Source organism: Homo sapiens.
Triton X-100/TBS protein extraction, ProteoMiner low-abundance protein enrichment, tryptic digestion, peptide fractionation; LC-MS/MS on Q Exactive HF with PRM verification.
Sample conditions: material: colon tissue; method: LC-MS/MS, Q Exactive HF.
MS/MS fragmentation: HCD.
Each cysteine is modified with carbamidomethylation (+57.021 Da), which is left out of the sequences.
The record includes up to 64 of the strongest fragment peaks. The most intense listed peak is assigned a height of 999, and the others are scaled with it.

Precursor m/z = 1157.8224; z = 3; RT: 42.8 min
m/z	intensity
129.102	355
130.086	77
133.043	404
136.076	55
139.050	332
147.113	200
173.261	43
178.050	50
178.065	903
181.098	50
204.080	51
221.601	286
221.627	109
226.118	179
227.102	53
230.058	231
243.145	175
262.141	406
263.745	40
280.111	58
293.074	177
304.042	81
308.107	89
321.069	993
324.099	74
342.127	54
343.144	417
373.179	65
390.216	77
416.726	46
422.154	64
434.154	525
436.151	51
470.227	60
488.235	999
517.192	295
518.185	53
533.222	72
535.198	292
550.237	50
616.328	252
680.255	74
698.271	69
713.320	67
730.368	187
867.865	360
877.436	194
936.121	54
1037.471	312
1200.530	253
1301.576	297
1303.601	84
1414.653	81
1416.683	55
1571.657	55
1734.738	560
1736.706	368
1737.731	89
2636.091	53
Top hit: VFMASHFDRHYCGKCCLTYCFNKPEDK isolated at M+1 [90%]
Mods: only the fixed ones; Formula: C151H220N42O43S5; Theoretical neutral mass: 3469.4923 Da; Bonds covered: 11 of 26; Source protein: Ubiquitin-ribosomal protein eS31 fusion protein (RPS27A, P62979); Location: 130-156; Precursor neutral mass: 3470.445 Da (M+1 peak); Order not shown by the fragments: V1-K14, P24-E25
Peak identities:
129.102: y1-H2O
130.086: y1-NH3
133.043: Imm-C(cam)
136.076: Imm-Y
147.113: y1
262.141: y2
342.127: int. PED
434.154: int. CCL
470.227: y4-H2O
488.235: y4
535.198: int. CCLT
616.328: y5
730.368: y6
867.865: y13 2+
877.436: y7
1037.471: y8
1200.530: y9
1301.576: y10
1414.653: y11
1734.738: y13